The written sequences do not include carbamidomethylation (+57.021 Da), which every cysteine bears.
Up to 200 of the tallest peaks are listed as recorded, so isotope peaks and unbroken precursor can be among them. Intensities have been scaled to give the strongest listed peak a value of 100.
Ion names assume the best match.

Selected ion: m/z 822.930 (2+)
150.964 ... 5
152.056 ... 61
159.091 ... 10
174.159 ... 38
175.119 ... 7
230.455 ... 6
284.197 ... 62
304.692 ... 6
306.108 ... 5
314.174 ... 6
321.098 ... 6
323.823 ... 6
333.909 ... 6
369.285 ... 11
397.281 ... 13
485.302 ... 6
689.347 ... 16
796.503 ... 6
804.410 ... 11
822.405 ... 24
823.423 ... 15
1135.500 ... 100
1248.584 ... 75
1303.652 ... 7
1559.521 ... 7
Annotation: 175.12 -> y1 +R; 804.41 -> y6; 1135.50 -> y10; 1248.58 -> y11 +L; 284.20 -> b3 +LGL; 397.28 -> b4 +I; 369.29 -> a4
Proposed sequence: LGLILGCGGQMQELR
Chance of being right: 90%
Lower-ranked matches: -
PTMs: only the fixed ones | Share of listed intensity explained: 54% | Bond coverage: 5 of 14 | Protein: Putative H/ACA ribonucleoprotein complex subunit 4 (dkc-1, O17919) | Residues: 221-235 | Protein's organism: Caenorhabditis elegans | Measured neutral mass: 1643.845 Da | Order taken from the database: L1-L3, G6-G9, Q10-L14

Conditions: Source species: Caenorhabditis elegans. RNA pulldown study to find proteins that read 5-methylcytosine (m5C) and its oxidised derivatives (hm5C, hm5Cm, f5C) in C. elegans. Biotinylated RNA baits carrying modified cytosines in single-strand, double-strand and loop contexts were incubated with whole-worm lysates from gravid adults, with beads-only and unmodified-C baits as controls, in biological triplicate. Recorded for this sample: material: whole worm lysate, RNA bait pulldown; time: gravid adult; medium: NGM plates with E. coli HB101. Proteins were subjected to digestion with trypsin. Instrument of acquisition: Q Exactive. Charge deconvolution was applied to those fragments whose charge was readable.